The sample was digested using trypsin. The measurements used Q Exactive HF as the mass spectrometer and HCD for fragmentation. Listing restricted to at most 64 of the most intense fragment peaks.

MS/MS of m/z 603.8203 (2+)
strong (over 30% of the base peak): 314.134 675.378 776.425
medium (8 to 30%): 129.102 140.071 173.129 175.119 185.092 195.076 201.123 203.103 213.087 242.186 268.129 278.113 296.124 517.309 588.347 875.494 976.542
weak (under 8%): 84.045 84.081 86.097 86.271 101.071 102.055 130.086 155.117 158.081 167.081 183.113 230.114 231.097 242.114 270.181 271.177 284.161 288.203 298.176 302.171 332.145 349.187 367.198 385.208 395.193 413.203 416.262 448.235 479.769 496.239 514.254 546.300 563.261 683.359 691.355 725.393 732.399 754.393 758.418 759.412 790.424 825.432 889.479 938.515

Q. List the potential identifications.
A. ETTVTSATQIR (firm)

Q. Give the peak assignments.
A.
175.12  y1+ +R
288.20  y2+ +I
416.26  y3+ +Q
517.31  y4+ +T
588.35  y5+ +A
675.38  y6+ +S
776.43  y7+ +T
875.49  y8+ +V
976.54  y9+ +T
231.10  b2+ +ET
332.15  b3+ +T
271.18  y2-NH3+
758.42  y7-H2O+
479.77  y9-H2O++
213.09  b2-H2O+
314.13  b3-H2O+
413.20  b4-H2O+
514.25  b5-H2O+
102.06  a1+
203.10  a2+
173.13  internal TV-CO
183.11  internal TV-H2O
201.12  internal TV
230.11  internal TQ
284.16  internal TTV-H2O
302.17  internal TTV
84.05  E-H2O immonium
86.10  L/I immonium
101.07  Q immonium